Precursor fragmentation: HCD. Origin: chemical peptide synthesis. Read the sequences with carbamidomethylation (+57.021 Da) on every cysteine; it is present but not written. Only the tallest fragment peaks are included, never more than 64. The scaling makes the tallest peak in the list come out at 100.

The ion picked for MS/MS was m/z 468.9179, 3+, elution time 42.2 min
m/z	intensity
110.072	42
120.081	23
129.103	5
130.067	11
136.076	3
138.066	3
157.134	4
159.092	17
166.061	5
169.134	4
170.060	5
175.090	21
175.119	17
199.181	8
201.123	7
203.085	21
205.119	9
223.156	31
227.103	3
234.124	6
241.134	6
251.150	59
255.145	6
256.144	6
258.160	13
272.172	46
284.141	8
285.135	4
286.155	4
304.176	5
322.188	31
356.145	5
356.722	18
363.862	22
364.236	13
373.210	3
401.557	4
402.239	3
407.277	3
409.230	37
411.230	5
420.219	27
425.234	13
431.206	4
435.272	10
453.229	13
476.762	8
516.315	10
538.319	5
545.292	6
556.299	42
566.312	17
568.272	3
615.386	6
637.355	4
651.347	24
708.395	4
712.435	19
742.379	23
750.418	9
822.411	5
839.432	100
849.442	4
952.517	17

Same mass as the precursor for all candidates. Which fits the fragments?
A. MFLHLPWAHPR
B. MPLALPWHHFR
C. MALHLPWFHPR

C.

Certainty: 99%
Fragment matches:
mz,ion
175.12,y1
272.17,y2
409.23,y3
205.12,y3^2
556.30,y4
742.38,y5
839.43,y6
420.22,y6^2
952.52,y7
476.76,y7^2
545.29,y8^2
363.86,y8^3
401.56,y9^3
637.36,y10^2
203.09,b2
453.23,b4
566.31,b5
849.44,b7
255.15,y2-NH3
822.41,y6-NH3
175.09,a2
425.23,a4
538.32,a5
223.16,LH-CO internal
251.15,LH internal
256.14,PW-CO internal
284.14,PW internal
285.14,FH internal
322.19,ALH internal
364.24,LHL internal
431.21,PWF internal
435.27,ALHL internal
110.07,imm(H)
120.08,imm(F)
159.09,imm(W)